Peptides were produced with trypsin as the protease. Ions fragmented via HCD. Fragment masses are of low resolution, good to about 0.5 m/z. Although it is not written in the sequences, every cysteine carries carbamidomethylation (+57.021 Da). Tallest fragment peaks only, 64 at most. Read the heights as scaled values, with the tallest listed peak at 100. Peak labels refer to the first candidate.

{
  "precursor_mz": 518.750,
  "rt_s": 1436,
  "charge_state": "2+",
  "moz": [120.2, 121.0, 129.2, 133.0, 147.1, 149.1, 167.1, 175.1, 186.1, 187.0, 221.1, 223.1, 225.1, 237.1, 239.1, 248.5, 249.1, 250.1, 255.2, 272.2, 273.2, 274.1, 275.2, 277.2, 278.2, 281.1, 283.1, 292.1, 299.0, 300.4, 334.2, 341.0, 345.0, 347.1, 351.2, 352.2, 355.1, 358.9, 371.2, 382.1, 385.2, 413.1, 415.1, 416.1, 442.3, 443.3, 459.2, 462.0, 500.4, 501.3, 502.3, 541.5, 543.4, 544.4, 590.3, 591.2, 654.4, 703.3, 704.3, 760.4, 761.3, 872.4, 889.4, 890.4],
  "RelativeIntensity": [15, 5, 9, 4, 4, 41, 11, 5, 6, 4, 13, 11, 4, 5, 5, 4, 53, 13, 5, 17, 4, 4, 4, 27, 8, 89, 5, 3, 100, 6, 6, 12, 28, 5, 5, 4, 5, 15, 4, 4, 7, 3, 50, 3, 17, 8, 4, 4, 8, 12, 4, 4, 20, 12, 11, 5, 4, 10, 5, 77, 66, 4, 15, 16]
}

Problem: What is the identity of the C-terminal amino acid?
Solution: It is arginine (R).

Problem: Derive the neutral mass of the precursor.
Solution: 1035.485 Da [(m/z − 1.00728) × 2].

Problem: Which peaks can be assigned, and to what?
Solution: 175.1 y1 +R, 272.2 y2 +P, 385.2 y3 +L, 442.3 y4 +G, 543.4 y5 +T, 703.3 y6 +C, 760.4 y7 +G, 889.4 y8 +E, 277.2 b2 +FE, 334.2 b3 +G, 255.2 y2-NH3, 872.4 y8-NH3, 249.1 a2, 704.3 y6 13C

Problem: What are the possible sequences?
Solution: FEGCTGLPR (0.99)